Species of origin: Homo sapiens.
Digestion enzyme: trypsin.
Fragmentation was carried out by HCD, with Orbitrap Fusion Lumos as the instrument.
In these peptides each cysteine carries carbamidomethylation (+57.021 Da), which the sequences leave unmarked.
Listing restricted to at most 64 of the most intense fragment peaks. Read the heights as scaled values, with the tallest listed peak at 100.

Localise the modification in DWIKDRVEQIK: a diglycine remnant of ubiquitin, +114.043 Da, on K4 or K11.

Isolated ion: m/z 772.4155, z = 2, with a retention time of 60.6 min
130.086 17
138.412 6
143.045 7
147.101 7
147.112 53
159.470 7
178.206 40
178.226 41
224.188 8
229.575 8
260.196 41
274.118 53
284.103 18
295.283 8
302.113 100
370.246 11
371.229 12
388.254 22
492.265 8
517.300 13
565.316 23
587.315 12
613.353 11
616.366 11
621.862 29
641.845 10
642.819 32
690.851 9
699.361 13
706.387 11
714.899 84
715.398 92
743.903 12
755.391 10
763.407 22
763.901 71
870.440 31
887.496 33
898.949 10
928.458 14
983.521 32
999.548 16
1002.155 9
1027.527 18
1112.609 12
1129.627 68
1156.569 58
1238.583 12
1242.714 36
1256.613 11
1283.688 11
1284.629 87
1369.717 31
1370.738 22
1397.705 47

Site = K4; peptide = DWIK(gg)DRVEQIK. Placement on K4 fits y1 at 147.112, b8 at 1156.569 and b9 at 1284.629; placement on K11 does not.

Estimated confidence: confident, 98%
Peak assignments:
| m/z | ion |
|---|---|
| 147.112 | y1 |
| 260.196 | y2 |
| 388.254 | y3 |
| 517.300 | y4 |
| 616.366 | y5 |
| 887.496 | y7 |
| 1129.627 | y8 |
| 565.316 | y8(2+) |
| 1242.714 | y9 |
| 621.862 | y9(2+) |
| 714.899 | y10(2+) |
| 302.113 | b2 |
| 928.458 | b6 |
| 1027.527 | b7 |
| 1156.569 | b8 |
| 1284.629 | b9 |
| 642.819 | b9(2+) |
| 1397.705 | b10 |
| 699.361 | b10(2+) |
| 130.086 | y1-17 |
| 370.246 | y3-18 |
| 371.229 | y3-17 |
| 1112.609 | y8-17 |
| 613.353 | y9-17(2+) |
| 706.387 | y10-17(2+) |
| 284.103 | b2-18 |
| 690.851 | b10-17(2+) |
| 274.118 | a2 |
| 1369.717 | a10 |
| 763.407 | parent-18(2+) |
| 763.901 | parent-17(2+) |
| 715.398 | y10(2+) iso1 |